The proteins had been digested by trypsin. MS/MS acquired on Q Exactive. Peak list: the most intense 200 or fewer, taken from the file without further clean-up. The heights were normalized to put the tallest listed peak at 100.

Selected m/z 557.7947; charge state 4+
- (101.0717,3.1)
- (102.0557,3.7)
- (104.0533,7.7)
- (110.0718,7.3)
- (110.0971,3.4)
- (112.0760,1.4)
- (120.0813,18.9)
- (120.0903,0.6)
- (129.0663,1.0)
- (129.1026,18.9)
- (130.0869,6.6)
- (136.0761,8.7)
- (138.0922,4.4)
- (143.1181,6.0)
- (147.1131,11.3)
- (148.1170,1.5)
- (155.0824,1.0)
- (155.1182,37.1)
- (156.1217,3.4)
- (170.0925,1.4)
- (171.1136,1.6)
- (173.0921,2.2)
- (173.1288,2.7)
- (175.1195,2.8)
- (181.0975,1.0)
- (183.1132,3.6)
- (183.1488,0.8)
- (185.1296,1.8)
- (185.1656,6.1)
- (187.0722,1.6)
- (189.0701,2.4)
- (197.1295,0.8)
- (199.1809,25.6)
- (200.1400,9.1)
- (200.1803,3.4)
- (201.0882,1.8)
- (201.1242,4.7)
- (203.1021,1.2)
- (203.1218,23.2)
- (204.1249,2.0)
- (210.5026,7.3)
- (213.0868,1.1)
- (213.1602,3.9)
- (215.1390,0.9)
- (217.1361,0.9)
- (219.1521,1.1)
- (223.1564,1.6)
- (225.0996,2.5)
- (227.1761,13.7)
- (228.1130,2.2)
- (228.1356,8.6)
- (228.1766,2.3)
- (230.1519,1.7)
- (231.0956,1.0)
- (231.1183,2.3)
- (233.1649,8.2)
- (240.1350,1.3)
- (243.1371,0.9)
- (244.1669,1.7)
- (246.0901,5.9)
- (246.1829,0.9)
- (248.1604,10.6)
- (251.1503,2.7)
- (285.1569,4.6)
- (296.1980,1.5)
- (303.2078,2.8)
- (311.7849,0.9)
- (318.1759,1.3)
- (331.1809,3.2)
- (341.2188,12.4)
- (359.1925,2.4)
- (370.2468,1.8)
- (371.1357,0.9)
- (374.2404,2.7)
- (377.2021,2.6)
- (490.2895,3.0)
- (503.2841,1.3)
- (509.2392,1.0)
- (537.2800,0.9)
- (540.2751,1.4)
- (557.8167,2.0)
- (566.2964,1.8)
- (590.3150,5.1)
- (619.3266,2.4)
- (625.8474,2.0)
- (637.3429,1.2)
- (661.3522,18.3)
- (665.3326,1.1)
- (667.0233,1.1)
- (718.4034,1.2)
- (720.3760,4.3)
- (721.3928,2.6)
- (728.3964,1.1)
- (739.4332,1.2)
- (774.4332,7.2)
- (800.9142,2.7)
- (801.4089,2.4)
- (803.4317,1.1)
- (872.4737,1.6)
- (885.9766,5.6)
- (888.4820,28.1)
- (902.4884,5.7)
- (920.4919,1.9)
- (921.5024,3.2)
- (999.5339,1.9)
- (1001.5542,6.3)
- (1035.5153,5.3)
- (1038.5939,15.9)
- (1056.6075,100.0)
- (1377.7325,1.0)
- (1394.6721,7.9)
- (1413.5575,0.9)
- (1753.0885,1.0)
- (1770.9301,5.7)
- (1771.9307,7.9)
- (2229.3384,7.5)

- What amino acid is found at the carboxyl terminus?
  K (lysine).

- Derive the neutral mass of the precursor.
  By the relation M = (m/z − 1.00728) × 4, M is 2227.150 Da.

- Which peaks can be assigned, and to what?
  102.0557 (immonium E), 104.0533 (immonium M), 110.0718 (immonium H), 129.1026 (y1-H2O+), 130.0869 (y1-NH3+), 147.1131 (y1+), 148.1170 (y1+ iso1), 203.1218 (a2+), 204.1249 (a2+ iso1), 230.1519 (y2-H2O+), 231.1183 (b2+), 248.1604 (y2+), 359.1925 (y3-H2O+), 377.2021 (y3+), 490.2895 (y4+), 537.2800 (b16+++), 619.3266 (y5+), 720.3760 (y6+), 800.9142 (y14++), 801.4089 (y14++ iso1), 885.9766 (y16++), 902.4884 (y8-H2O+), 920.4919 (y8+), 999.5339 (y19++), 1035.5153 (y9+), 1770.9301 (y16+), 1771.9307 (y16+ iso1)

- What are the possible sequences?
  VMGGIGISHNKVDSLTEIETK - secure

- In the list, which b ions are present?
  b2 and b16.

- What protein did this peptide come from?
  Flagellar motor switch protein FliM (fliM, P23453), residues 132 to 152.

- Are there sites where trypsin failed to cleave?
  1: after K11.

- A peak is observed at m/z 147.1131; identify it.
  m/z 147.1131 represents y1+, namely the last residue (K), charge 1+.